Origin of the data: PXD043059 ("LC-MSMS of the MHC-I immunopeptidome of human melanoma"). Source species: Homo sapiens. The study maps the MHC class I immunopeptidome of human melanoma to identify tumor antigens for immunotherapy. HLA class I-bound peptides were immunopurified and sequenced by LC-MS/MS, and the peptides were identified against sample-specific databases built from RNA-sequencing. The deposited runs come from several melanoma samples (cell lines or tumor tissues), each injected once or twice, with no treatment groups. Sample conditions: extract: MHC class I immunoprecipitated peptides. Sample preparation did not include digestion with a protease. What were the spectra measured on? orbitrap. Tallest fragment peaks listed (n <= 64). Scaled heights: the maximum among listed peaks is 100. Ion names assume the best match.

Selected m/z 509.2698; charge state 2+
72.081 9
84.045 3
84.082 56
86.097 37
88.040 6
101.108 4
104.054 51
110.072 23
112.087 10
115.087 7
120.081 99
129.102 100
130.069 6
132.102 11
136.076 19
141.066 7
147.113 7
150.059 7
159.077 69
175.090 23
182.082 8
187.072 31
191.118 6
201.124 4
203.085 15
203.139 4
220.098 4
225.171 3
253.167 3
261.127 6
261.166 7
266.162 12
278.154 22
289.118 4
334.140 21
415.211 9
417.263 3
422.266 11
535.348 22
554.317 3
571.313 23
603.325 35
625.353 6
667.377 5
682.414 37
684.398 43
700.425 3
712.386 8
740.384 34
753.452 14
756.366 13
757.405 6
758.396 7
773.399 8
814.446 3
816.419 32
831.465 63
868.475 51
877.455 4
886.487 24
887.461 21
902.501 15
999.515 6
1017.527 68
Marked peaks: y1 +M at 150.059 | y2 +K at 278.154 | y3 +H at 415.211 | y4 +R at 571.313 | y5 +L at 684.398 | y6 +F at 831.465 | y7 +A at 902.501 | b2 +DA at 187.072 | b3 +F at 334.140 | b5 +LR at 603.325 | b6 +H at 740.384 | b7 +K at 868.475 | y2-17 at 261.127 | y5-17 at 667.377 | y6-17 at 814.446 | a1 at 88.040 | a2 at 159.077 | a6 at 712.386 | precursor at 1017.527 | int HK at 266.162 | int FLR at 417.263 | int RHK at 422.266 | int LRHK at 535.348 | int FLRH at 554.317 | imm. K-17 at 84.082 | imm. L/I at 86.097 | imm. K at 101.108 | imm. M at 104.054 | imm. H at 110.072 | imm. R-17 at 112.087 | imm. F at 120.081
Peptide: DAFLRHKM [very high]
Modified residues: none | Chemical formula: C45H72N14O11S | Monoisotopic mass: 1016.5226 Da | Share of listed intensity explained: 67% | Backbone bonds with an ion: 7 of 7 | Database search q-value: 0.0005 | Order not shown by the fragments: none